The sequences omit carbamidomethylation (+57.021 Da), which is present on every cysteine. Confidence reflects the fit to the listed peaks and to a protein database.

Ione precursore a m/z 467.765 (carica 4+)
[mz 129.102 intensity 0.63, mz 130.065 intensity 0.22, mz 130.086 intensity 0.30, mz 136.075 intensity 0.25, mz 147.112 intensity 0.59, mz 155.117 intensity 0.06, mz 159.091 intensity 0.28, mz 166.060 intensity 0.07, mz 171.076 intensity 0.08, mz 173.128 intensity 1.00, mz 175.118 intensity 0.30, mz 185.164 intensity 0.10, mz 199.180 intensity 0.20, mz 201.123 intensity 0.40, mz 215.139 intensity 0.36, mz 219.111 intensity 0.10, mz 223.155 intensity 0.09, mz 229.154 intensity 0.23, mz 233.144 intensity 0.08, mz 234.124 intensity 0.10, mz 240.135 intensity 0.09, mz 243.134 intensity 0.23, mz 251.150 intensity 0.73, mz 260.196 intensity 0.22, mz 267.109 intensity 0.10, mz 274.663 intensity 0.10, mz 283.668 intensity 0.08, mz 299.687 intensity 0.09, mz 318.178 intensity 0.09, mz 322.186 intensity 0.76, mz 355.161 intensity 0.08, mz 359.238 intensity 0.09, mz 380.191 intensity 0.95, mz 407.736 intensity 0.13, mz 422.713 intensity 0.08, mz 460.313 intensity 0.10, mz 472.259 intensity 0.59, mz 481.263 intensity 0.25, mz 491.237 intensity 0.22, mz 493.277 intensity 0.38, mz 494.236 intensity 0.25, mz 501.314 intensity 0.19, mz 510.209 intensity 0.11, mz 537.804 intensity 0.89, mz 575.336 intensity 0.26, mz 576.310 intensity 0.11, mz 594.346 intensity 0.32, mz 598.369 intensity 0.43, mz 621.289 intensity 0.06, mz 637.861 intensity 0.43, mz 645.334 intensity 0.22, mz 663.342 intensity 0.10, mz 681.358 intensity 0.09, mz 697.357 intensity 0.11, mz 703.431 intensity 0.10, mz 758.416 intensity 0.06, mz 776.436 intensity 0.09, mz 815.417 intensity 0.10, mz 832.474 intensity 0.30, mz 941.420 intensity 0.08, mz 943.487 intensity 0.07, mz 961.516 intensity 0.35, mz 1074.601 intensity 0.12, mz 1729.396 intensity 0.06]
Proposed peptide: LHELTSLLEEKDSLIK
Chance of being right: 99%
Calculated mass: 1867.0302 Da; Matched intensity: 64%; Source protein: Protein POF1B (POF1B, Q8WVV4); Protein positions: 503-518; Protein's organism: Homo sapiens; Neutral mass: 1867.031 Da; Residues the ladder does not order: L1-H2, S13-L14
Identified fragments: 129.102 y1-H2O; 130.086 y1-NH3; 147.112 y1; 173.128 internal SL-CO; 201.123 internal SL; 215.139 internal LT; 223.155 a2; 243.134 internal EL; 251.150 b2; 260.196 y2; 267.109 internal HE; 380.191 b3; 407.736 y7-H2O²⁺; 460.313 y4; 472.259 y8-H2O²⁺; 481.263 y8²⁺; 493.277 b4; 537.804 y9²⁺; 575.336 y5; 576.310 b5-H2O; 594.346 y10²⁺; 637.861 y11²⁺; 663.342 b6-H2O; 681.358 b6; 703.431 y6; 832.474 y7; 961.516 y8; 1074.601 y9

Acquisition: Biological source: Homo sapiens. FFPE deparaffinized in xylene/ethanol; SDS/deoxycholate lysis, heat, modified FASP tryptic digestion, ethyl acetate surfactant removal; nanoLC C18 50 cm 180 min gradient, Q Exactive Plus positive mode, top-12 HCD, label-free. Experimental condition: material: colon mucosal biopsy (sigmoid colon); clinical group: healthy; treatment: snap frozen; time: 0 min before stabilization; method: label-free nanoLC-MS/MS, Q Exactive Plus, positive HCD. The peptides come from proteins digested with trypsin. Fragmentation mode: HCD.